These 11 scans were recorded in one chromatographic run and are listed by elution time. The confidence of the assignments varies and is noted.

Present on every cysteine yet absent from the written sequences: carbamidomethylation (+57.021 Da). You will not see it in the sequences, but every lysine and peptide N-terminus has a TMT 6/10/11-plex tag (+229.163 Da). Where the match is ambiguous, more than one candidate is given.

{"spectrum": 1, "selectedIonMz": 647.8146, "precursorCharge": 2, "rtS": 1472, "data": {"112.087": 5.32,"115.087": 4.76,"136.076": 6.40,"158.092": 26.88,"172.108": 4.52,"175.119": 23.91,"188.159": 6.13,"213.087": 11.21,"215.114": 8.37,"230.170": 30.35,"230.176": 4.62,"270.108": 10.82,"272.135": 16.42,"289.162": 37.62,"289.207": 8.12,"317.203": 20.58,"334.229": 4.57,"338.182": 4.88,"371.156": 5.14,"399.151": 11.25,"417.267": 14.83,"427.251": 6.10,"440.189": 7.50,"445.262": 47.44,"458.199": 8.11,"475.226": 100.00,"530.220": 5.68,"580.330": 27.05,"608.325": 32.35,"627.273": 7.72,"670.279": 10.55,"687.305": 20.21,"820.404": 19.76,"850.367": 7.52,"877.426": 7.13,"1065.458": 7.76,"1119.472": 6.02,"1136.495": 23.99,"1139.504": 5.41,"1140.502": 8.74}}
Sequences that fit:
- SQYPDGEGGR (confidence 0.99)
Chemical formula: C51[13C]4H84N15[15N]O20; Explained intensity: 83%
Peak labels:
175.119	y_1 +R
289.162	y_3 +GG
475.226	y_5 +GE
687.305	y_7 +PD
850.367	y_8 +Y
317.203	b_1 +S
445.262	b_2 +Q
608.325	b_3 +Y
820.404	b_5 +PD
877.426	b_6 +G
158.092	y_1-NH3
215.114	y_2-NH3
272.135	y_3-NH3
458.199	y_5-NH3
670.279	y_7-NH3
427.251	b_2-H2O
289.207	a_1
417.267	a_2
580.330	a_3
213.087	internal PD
270.108	internal PDG
399.151	internal PDGE
112.087	Imm-R-NH3
136.076	Imm-Y
230.170	whole tag

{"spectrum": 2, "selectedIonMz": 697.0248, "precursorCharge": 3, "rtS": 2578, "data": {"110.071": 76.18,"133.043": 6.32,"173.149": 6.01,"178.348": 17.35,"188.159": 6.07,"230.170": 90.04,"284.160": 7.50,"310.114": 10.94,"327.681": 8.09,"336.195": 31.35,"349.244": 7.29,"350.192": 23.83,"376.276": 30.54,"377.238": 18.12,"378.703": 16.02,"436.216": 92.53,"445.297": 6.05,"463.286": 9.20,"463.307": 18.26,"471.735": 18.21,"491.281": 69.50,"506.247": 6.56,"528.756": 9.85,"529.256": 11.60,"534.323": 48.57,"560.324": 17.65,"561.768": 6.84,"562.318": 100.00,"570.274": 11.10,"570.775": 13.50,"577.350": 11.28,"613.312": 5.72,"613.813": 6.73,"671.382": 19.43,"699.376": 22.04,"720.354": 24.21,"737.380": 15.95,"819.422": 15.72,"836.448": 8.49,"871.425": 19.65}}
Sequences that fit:
- FNAHGDAN[Ammonia-loss]TIVCNSK (confidence 0.55)
- anything else (confidence 0.45)
Peak labels:
376.276	y_1 +K
463.307	y_2 +S
577.350	y_3 +N
737.380	y_4 +C
836.448	y_5 +V
377.238	b_1 +F
491.281	b_2 +N
562.318	b_3 +A
699.376	b_4 +H
350.192	b_4^2
378.703	b_5^2 +G
871.425	b_6 +D
436.216	b_6^2
471.735	b_7^2 +A
445.297	y_2-H2O
560.324	y_3-NH3
720.354	y_4-NH3
819.422	y_5-NH3
349.244	a_1
463.286	a_2
534.323	a_3
671.382	a_4
310.114	internal HGD
110.071	Imm-H
133.043	Imm-C(cam)
230.170	whole tag

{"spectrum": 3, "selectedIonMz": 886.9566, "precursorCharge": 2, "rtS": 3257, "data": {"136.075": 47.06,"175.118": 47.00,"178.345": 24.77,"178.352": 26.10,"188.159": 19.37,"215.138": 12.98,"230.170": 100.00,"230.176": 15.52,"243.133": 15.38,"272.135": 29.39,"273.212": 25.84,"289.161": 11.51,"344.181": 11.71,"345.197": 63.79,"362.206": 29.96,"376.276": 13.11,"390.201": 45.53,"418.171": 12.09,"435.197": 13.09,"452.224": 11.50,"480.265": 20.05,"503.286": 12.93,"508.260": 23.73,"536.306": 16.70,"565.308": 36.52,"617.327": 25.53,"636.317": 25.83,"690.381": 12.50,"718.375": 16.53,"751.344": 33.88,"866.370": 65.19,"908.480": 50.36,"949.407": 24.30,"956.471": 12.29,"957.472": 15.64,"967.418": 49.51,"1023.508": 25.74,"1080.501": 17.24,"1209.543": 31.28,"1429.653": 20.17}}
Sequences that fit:
- CINTVGSFECK (confidence 0.99)
Chemical formula: C70[13C]8H127N17[15N]2O23S2; Explained intensity: 26%
Peak labels:
376.276	y_1 +K
536.306	y_2 +C
956.471	y_6
390.201	b_1 +C
503.286	b_2 +I
617.327	b_3 +N
718.375	b_4 +T
362.206	a_1
690.381	a_4
230.170	whole tag

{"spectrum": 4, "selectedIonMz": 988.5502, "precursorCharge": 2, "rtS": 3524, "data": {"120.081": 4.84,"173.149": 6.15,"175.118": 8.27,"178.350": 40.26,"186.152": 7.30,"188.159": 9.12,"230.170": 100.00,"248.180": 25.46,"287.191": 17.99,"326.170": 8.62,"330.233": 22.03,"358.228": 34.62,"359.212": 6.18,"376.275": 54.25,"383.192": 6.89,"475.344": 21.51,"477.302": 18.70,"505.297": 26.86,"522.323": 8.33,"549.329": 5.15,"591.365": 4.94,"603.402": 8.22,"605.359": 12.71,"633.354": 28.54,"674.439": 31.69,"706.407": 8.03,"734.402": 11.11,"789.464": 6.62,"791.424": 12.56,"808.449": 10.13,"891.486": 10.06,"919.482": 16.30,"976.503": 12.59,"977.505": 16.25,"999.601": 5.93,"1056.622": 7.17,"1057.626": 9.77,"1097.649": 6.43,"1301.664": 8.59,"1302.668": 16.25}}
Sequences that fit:
- GAFQTGQGPLDAQVK at M+1 (confidence 0.90)
Chemical formula: C82[13C]8H145N21[15N]2O26; Explained intensity: 80%
Peak labels:
376.275	y_1 +K
475.344	y_2 +V
603.402	y_3 +Q
674.439	y_4 +A
789.464	y_5 +D
999.601	y_7 +PL
1056.622	y_8 +G
287.191	b_1 +G
358.228	b_2 +A
505.297	b_3 +F
633.354	b_4 +Q
734.402	b_5 +T
791.424	b_6 +G
919.482	b_7 +Q
976.503	b_8 +G
1301.664	b_11 +PLD
330.233	a_2
477.302	a_3
605.359	a_4
706.407	a_5
891.486	a_7
326.170	internal PLD
383.192	internal GPLD
120.081	Imm-F
230.170	whole tag
977.505	b_8+i
1057.626	y_8+i
1302.668	b_11+i

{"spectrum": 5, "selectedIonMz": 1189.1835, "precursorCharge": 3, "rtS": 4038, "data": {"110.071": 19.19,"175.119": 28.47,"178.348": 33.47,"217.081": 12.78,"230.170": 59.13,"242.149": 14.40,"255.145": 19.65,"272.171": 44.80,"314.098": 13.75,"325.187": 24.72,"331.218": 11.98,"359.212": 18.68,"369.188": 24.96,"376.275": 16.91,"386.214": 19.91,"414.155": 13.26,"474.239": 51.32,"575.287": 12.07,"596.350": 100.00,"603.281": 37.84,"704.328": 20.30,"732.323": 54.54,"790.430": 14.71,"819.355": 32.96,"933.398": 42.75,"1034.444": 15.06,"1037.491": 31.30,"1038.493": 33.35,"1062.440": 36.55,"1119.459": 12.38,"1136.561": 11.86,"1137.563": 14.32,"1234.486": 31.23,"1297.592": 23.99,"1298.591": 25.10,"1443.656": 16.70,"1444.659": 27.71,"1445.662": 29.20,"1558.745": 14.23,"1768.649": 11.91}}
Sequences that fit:
- EDEESNEGDSDDTDLQIFCVSCGHPINPR at M+1 (confidence 0.98)
Chemical formula: C142[13C]4H223N40[15N]O59S2; Explained intensity: 86%
Peak labels:
175.119	y_1 +R
272.171	y_2 +P
386.214	y_3 +N
596.350	y_5 +PI
790.430	y_7 +GH
1037.491	y_9 +SC
1136.561	y_10 +V
1443.656	y_12 +FC
359.212	b_1 +E
474.239	b_2 +D
603.281	b_3 +E
732.323	b_4 +E
819.355	b_5 +S
933.398	b_6 +N
1062.440	b_7 +E
1119.459	b_8 +G
1234.486	b_9 +D
255.145	y_2-NH3
369.188	y_3-NH3
331.218	a_1
575.287	a_3
704.328	a_4
1034.444	a_7
217.081	internal ES
242.149	internal LQ
325.187	internal PIN
110.071	Imm-H
230.170	whole tag
1038.493	y_9+i
1137.563	y_10+i
1444.659	y_12+i
1445.662	y_12+2i

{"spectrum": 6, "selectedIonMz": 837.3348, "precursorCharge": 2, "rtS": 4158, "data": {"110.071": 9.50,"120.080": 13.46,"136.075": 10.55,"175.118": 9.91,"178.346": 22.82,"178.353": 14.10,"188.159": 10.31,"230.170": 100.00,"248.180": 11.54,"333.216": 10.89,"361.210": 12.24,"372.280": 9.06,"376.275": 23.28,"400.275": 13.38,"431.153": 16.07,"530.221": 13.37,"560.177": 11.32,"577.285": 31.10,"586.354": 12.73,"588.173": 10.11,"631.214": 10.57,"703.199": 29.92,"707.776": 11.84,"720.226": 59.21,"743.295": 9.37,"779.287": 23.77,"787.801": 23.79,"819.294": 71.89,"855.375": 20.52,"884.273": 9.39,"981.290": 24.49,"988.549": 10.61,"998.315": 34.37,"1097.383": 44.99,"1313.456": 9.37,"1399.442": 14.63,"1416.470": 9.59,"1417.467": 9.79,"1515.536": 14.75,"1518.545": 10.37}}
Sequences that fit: unassigned

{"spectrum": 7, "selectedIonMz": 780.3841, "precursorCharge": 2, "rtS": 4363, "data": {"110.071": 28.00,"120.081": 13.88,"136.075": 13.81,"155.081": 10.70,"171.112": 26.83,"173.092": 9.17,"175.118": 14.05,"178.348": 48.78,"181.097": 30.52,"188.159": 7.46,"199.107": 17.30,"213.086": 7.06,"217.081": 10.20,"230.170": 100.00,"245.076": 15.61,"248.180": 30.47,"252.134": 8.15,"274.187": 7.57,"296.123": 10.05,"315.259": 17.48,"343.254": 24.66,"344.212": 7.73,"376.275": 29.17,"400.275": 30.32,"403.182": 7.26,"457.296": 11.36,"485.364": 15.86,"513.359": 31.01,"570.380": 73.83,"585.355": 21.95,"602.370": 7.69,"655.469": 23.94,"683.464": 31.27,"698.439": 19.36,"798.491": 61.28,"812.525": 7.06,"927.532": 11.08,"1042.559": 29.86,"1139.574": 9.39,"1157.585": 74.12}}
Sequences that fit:
- LGLGIDEDDPTAD (confidence 0.99)
Chemical formula: C63[13C]4H107N14[15N]O27; Explained intensity: 70%
Peak labels:
403.182	y_4
343.254	b_1 +L
400.275	b_2 +G
513.359	b_3 +L
570.380	b_4 +G
683.464	b_5 +I
798.491	b_6 +D
927.532	b_7 +E
1042.559	b_8 +D
1157.585	b_9 +D
1139.574	b_9-H2O
315.259	a_1
485.364	a_3
655.469	a_5
155.081	internal TA-H2O
171.112	internal GL
173.092	internal TA
181.097	internal PT-H2O
199.107	internal PT
213.086	internal DP
217.081	internal DE-CO
245.076	internal DE
230.170	whole tag

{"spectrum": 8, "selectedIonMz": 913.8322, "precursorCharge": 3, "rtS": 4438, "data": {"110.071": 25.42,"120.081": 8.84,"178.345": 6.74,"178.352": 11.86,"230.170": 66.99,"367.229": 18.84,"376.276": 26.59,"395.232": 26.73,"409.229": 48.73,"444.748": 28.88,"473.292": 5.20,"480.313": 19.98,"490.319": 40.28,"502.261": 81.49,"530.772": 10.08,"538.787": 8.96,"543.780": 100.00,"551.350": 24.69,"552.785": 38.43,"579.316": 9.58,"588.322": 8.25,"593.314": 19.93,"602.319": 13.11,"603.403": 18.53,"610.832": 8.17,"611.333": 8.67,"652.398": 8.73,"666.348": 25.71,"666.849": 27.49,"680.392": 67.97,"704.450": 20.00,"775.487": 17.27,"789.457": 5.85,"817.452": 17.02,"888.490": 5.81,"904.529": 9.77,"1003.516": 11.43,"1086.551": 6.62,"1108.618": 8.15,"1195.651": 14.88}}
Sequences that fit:
- HLAEHADTVQLVSGFEATINK at M+1 (confidence 0.99)
Chemical formula: C116[13C]8H198N30[15N]2O37; Explained intensity: 89%
Peak labels:
376.276	y_1 +K
490.319	y_2 +N
603.403	y_3 +I
704.450	y_4 +T
775.487	y_5 +A
904.529	y_6 +E
1108.618	y_8 +GF
1195.651	y_9 +S
367.229	b_1 +H
480.313	b_2 +L
551.350	b_3 +A
680.392	b_4 +E
817.452	b_5 +H
409.229	b_5^2
888.490	b_6 +A
444.748	b_6^2
1003.516	b_7 +D
502.261	b_7^2
552.785	b_8^2 +T
602.319	b_9^2 +V
666.348	b_10^2 +Q
473.292	y_2-NH3
1086.551	b_8-H2O
543.780	b_8-H2O^2
593.314	b_9-H2O^2
652.398	a_4
789.457	a_5
110.071	Imm-H
120.081	Imm-F
230.170	whole tag
666.849	b_10^2+i

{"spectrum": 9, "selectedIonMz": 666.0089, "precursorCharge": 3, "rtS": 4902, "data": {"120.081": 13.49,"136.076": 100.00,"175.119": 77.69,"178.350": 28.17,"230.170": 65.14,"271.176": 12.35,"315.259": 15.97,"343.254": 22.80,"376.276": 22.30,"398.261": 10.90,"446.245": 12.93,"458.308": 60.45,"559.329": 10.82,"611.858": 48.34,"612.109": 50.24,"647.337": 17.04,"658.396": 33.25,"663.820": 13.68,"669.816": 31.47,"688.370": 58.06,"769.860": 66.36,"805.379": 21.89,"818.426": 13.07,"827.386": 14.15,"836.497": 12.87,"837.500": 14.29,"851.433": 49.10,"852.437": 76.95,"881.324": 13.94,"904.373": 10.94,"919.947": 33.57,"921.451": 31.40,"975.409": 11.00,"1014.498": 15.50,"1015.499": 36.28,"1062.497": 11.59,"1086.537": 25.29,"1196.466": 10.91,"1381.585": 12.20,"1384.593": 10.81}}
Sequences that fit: unidentified

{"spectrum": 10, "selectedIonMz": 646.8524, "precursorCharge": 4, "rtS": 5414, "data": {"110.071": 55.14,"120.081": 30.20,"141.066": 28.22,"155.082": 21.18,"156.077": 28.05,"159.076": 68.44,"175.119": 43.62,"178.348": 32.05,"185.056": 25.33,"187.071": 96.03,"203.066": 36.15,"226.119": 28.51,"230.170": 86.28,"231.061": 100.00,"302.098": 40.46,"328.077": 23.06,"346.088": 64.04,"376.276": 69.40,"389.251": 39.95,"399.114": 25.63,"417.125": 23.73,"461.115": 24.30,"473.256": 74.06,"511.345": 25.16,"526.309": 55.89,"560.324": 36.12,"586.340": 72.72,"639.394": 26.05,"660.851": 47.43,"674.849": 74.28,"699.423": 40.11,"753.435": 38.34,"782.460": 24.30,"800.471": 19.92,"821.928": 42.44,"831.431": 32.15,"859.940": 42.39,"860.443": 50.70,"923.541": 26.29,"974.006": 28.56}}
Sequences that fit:
- QDLLTAAPASEIAEGLNLHTIR with a sodium ion in place of a proton (+21.982 Da) (unlocalised) (confidence 0.90)
Peak labels:
175.119	y_1 +R
389.251	y_3 +TI
526.309	y_4 +H
639.394	y_5 +L
753.435	y_6 +N
923.541	y_8 +GL
821.928	y_15^2
473.256	b_2 +QD
586.340	b_3 +L
699.423	b_4 +L
800.471	b_5 +T
782.460	b_5-H2O
110.071	Imm-H
230.170	whole tag

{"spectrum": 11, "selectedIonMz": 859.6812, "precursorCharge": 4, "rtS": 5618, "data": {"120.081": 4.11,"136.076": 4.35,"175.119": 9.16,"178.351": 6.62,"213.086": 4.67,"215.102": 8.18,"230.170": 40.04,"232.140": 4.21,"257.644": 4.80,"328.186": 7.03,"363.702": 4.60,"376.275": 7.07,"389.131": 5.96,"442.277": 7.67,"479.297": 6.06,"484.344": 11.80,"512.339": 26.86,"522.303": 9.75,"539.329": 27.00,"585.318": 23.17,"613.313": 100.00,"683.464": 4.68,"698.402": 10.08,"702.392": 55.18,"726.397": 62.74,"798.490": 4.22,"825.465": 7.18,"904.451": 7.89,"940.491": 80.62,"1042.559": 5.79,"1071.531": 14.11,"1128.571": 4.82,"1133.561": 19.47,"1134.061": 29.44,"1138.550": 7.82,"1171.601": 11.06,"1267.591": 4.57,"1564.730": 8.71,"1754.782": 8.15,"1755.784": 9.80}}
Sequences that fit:
- SGD[Dehydrated]AAIVDMVPGKPMCVESFSDYPPLGR (confidence 0.70)
- S[Dehydrated]GDAAIVDMVPGKPMCVESFSDYPPLGR (confidence 0.15)
- anything else (confidence 0.15)
The site of the modification is ambiguous.
Peak labels (first sequence):
175.119	y_1 +R
232.140	y_2 +G
442.277	y_4 +PL
539.329	y_5 +P
702.392	y_6 +Y
904.451	y_8 +SD
1138.550	y_10 +SF
1267.591	y_11 +E
1754.782	y_15
1133.561	y_18^2 +PGK
613.313	b_5
726.397	b_6 +I
825.465	b_7 +V
940.491	b_8 +D
1071.531	b_9 +M
522.303	y_5-NH3
585.318	a_5
698.402	a_6
215.102	internal VD
328.186	internal IVD
389.131	internal PMC
512.339	internal PGK
120.081	Imm-F
136.076	Imm-Y
230.170	whole tag
1134.061	y_18^2+i
1755.784	y_15+i

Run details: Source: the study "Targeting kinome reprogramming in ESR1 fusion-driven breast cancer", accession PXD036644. The study's record names Homo sapiens and Mus musculus. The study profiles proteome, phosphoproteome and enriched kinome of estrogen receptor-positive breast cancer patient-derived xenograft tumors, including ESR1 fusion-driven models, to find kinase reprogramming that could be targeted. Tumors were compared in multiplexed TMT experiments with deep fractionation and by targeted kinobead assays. Protease for the digest: trypsin. Instrument = LTQ Orbitrap; fragmentation = HCD.